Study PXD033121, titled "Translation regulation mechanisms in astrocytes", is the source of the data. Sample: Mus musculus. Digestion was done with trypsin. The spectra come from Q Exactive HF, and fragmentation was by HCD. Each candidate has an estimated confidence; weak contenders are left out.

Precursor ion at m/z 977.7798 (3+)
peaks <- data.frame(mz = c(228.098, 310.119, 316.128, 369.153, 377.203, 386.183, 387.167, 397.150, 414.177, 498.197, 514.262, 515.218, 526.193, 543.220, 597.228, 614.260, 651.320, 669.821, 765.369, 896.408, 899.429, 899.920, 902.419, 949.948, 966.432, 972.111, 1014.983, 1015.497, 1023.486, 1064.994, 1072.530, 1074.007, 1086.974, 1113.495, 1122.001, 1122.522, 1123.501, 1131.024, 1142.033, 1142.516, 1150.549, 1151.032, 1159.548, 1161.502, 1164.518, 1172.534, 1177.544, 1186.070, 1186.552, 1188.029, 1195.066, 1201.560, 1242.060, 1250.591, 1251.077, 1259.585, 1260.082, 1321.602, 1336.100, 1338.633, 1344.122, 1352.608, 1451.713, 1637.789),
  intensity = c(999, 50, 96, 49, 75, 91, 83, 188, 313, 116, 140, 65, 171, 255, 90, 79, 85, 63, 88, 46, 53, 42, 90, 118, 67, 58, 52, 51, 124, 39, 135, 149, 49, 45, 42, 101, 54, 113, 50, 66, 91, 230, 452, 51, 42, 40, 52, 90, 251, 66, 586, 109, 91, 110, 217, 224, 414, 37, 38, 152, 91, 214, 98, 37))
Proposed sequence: [Delta:H(2)C(2)]-SNWEAGNTFTC[Carbamidomethyl]SVLHEGLHNHHTEK
Assignment confidence: more likely than not
Precursor neutral mass: 2930.318 Da
Ion assignments: b2 (228.10), y21^2+ (1195.07), y20^2+ (1159.55), y22^2+ 13C (1260.08), b3 (414.18), b4 (543.22), y21-NH3^2+ (1186.55), y20-NH3^2+ (1151.03), y22^2+ (1259.59), y22-NH3^2+ (1251.08), y23^2+ (1352.61), b3-NH3 (397.15), b4-NH3 (526.19), y11 (1338.63), y18^2+ (1074.01), y4 (514.26), y9 (1072.53), y17^2+ (1023.49), y16^2+ (949.95), y19^2+ (1131.02), y22-H2O^2+ (1250.59), y10 (1201.56), y19-NH3^2+ (1122.52), y12 (1451.71), internal WE (316.13), y20-H2O^2+ (1150.55), y23-NH3^2+ (1344.12), a3 (386.18), b5-NH3 (597.23), y7 (902.42), y21-H2O^2+ (1186.07), y6 (765.37), y5 (651.32), internal WEA (387.17), b5 (614.26), y3 (377.20), y11^2+ (669.82), precursor-NH3^3+ (972.11), y15^2+ (899.43), y17-NH3^2+ (1014.98), y8 (1015.50), internal WEA-H2O (369.15), y18-H2O^2+ (1064.99), y11-NH3 (1321.60), y14 (1637.79)